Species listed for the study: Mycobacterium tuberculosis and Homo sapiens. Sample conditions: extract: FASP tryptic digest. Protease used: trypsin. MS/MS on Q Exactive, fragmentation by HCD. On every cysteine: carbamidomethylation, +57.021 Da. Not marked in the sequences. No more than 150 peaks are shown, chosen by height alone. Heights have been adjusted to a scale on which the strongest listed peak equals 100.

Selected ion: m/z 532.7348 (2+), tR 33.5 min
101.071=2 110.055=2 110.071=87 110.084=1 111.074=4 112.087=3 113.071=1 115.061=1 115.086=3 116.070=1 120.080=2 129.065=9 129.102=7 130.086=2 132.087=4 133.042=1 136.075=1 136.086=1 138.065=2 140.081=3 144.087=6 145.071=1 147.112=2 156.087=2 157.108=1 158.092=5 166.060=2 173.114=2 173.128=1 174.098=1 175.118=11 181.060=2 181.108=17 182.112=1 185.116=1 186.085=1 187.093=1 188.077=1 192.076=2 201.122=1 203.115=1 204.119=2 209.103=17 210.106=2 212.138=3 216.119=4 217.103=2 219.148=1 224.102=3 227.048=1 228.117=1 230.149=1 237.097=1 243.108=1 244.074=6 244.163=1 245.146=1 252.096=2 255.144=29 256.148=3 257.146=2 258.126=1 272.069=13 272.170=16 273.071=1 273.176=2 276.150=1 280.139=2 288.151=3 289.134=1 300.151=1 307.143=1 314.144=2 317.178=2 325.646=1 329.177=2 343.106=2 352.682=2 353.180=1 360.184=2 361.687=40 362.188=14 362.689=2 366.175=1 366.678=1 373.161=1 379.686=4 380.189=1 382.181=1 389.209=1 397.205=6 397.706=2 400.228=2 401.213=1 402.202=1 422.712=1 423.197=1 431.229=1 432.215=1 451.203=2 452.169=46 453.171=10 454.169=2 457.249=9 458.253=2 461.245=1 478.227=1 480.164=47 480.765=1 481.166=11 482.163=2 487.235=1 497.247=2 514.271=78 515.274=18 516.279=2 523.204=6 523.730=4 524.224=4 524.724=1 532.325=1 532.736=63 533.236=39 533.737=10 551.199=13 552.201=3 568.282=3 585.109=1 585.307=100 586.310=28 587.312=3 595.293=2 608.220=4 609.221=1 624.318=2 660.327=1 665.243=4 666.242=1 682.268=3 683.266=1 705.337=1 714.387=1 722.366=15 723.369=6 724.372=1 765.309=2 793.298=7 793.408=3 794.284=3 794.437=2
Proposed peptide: [-17.0265]-QCAHAGGQPR
Estimated confidence: very high
Calculated monoisotopic mass: 1063.4618 Da
Mass error: -6.3 ppm
Share of listed intensity explained: 85%
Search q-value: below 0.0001
Protein: Mucin-5B (MUC5B, Q9HC84)
Protein positions: 308-317
Ion assignments:
175.118  y1+ +R
272.170  y2+ +P
400.228  y3+ +Q
457.249  y4+ +G
514.271  y5+ +G
585.307  y6+ +A
722.366  y7+ +H
361.687  y7++
793.408  y8+ +A
397.205  y8++
272.069  b2+ +[-17.0265]-QC
343.106  b3+ +A
480.164  b4+ +H
551.199  b5+ +A
608.220  b6+ +G
665.243  b7+ +G
793.298  b8+ +Q
157.108  y1-H2O+
158.092  y1-NH3+
255.144  y2-NH3+
497.247  y5-NH3+
568.282  y6-NH3+
705.337  y7-NH3+
244.074  a2+
452.169  a4+
523.204  a5+
765.309  a8+
523.730  prec-H2O++
524.224  prec-NH3++
532.736  prec++
129.065  int AG
181.108  int AH-CO
186.085  int GQ
209.103  int AH
243.108  int GGQ
280.139  int AHA
314.144  int AGGQ
101.071  immonium Q
110.071  immonium H
112.087  immonium R-NH3
133.042  immonium C(cam)
111.074  immonium H 13C
182.112  int AH-CO 13C
210.106  int AH 13C
256.148  y2-NH3+ 13C
273.071  b2+ 13C
273.176  y2+ 13C
362.188  y7++ 13C
362.689  y7++ 13C2
397.706  y8++ 13C
453.171  a4+ 13C
458.253  y4+ 13C
481.166  b4+ 13C
515.274  y5+ 13C
516.279  y5+ 13C2
524.724  prec-NH3++ 13C
533.236  prec++ 13C
533.737  prec++ 13C2
552.201  b5+ 13C
586.310  y6+ 13C
587.312  y6+ 13C2
609.221  b6+ 13C
666.242  b7+ 13C
723.369  y7+ 13C
724.372  y7+ 13C2